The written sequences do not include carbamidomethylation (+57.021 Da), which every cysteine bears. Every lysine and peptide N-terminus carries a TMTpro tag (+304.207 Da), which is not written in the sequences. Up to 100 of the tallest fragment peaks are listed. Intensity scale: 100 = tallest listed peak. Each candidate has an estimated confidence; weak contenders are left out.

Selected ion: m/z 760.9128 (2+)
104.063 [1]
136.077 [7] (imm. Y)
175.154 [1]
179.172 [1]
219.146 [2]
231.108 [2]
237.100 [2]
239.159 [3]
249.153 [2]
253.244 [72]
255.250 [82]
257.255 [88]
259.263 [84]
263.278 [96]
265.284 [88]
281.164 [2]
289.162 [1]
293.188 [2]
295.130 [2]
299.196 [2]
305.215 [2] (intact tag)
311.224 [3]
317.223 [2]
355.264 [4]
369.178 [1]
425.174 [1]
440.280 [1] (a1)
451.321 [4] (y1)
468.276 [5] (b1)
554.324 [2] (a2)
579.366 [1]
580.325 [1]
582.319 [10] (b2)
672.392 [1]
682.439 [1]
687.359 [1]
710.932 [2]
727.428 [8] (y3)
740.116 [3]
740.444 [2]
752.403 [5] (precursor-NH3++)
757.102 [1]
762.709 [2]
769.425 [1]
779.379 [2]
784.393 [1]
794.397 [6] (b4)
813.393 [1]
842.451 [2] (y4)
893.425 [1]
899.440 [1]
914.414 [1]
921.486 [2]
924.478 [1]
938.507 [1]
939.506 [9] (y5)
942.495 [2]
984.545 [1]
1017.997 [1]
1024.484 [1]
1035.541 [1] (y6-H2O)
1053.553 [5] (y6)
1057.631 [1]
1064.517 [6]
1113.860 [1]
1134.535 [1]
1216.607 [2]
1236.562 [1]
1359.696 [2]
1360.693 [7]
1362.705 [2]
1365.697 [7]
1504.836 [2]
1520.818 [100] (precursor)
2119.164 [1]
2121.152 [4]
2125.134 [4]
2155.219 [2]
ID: YNPDFEK [90%]
PTMs: only the fixed ones; Chemical formula: C58[13C]14H107N11[15N]4O20; Share of listed intensity explained: 21%; Cleavages seen: 5 of 6; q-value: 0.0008

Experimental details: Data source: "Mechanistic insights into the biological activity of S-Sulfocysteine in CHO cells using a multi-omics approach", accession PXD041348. Sampled organism(s): Cricetulus griseus. Proteolysis was carried out with trypsin. Acquired on timsTOF Pro.